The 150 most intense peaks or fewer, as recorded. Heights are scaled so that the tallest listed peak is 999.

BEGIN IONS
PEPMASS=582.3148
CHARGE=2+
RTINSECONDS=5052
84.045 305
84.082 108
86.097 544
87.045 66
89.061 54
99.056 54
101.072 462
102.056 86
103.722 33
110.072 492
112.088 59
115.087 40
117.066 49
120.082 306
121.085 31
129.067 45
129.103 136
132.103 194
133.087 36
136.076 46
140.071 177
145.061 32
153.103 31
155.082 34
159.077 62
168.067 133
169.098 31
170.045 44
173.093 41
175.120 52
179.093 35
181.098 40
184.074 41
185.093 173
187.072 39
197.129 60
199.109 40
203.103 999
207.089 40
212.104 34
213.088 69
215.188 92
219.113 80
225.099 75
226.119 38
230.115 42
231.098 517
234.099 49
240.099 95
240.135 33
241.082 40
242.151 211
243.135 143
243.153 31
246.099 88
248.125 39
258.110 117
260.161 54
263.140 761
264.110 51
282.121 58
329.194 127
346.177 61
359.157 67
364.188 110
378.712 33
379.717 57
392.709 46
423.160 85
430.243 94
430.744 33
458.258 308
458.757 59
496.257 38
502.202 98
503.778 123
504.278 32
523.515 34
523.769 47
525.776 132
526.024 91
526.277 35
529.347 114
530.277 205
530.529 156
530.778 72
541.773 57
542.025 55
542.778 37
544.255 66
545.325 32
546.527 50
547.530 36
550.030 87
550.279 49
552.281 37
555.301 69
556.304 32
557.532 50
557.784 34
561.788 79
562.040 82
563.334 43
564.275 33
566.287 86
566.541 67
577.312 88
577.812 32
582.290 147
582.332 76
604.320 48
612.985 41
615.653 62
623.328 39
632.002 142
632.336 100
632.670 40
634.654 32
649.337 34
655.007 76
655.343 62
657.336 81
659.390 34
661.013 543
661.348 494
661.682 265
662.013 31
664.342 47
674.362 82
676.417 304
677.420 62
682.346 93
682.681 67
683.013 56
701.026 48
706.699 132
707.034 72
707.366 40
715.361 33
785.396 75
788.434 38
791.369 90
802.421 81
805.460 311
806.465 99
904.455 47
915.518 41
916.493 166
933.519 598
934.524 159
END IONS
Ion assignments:
mz,ion
132.103,y1+
260.161,y2+
529.347,y4+
676.417,y5+
805.460,y6+
933.519,y7+
231.098,b2+
359.157,b3+
791.369,b6+
904.455,b7+
242.151,y2-H2O+
243.135,y2-NH3+
659.390,y5-NH3+
788.434,y6-NH3+
916.493,y7-NH3+
458.258,y7-H2O++
213.088,b2-H2O+
203.103,a2+
545.325,int FRIQ
84.045,immonium E-H2O
86.097,immonium L/I
101.072,immonium Q
102.056,immonium E
112.088,immonium R-NH3
120.082,immonium F
121.085,immonium F M+1
243.153,y2-H2O+ M+1
458.757,y7-H2O++ M+1
677.420,y5+ M+1
806.465,y6+ M+1
934.524,y7+ M+1
Shortlist: {"TEQEFRIQL": 0.90}
Mods: none
Elemental formula: C51H82N14O17
Precursor mass error: +14.4 ppm
Share of listed intensity explained: 39%
Bonds covered: 7 of 8
Measured neutral mass: 1162.615 Da
Stretches of unproven order: T1-E2

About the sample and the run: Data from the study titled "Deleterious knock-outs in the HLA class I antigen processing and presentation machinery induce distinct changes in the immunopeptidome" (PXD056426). Source species: Homo sapiens. Experimental condition: strain: HAP1; material: cultured cells; extract: HLA class I immunopeptides (W6/32 immunoprecipitation). The analysis was done without digesting the sample with a protease. Fragmentation: HCD; instrument: Q Exactive HF.